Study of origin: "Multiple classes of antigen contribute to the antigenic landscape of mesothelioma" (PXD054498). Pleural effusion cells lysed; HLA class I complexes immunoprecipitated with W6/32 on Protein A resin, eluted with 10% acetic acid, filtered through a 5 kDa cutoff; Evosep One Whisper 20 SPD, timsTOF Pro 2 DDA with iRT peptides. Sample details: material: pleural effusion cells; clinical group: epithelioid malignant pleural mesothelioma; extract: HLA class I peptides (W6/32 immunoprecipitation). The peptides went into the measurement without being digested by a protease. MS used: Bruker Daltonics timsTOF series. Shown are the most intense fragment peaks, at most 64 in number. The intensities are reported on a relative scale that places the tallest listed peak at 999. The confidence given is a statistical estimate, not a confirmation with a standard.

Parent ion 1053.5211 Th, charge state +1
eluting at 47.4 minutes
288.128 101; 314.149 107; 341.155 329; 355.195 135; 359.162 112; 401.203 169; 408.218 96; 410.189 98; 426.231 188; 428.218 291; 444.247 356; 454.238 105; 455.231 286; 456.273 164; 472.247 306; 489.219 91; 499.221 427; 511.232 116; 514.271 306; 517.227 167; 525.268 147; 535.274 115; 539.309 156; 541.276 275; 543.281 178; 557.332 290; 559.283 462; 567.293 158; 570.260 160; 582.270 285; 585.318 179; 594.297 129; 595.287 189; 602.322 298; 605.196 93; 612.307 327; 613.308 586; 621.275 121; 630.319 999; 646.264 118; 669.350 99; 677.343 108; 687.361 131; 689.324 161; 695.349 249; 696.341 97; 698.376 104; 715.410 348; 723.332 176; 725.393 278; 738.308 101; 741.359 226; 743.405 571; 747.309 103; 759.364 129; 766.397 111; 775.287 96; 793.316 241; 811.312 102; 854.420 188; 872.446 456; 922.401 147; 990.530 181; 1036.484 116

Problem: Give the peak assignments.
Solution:
- y5, 582.270
- y6 +I, 695.349
- y7 +A, 766.397
- b2 +WT, 288.128
- b3 +A, 359.162
- b4 +I, 472.247
- b5 +S, 559.283
- b6 +A, 630.319
- b7 +L, 743.405
- b8 +E, 872.446
- y6-H2O, 677.343
- b4-H2O, 454.238
- b5-H2O, 541.276
- b6-H2O, 612.307
- b7-H2O, 725.393
- b8-H2O, 854.420
- a6, 602.322
- a7, 715.410
- precursor-NH3, 1036.484
- internal-SALE, 401.203
- y6 M+1, 696.341

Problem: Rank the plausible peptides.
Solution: WTAISALEY
Posterior probability: 0.99

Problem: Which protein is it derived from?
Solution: 6-phosphogluconate dehydrogenase, decarboxylating (PGD, P52209), residues 266 to 274.

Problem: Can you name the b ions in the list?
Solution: b2, b3, b4, b5, b6, b7 and b8.

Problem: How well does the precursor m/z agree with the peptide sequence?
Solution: Theoretical m/z 1053.5251; mass error -3.8 ppm.

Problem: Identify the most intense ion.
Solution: The identity of the m/z 630.319 peak is b6: the first 6 residues (WTAISA), charge 1+.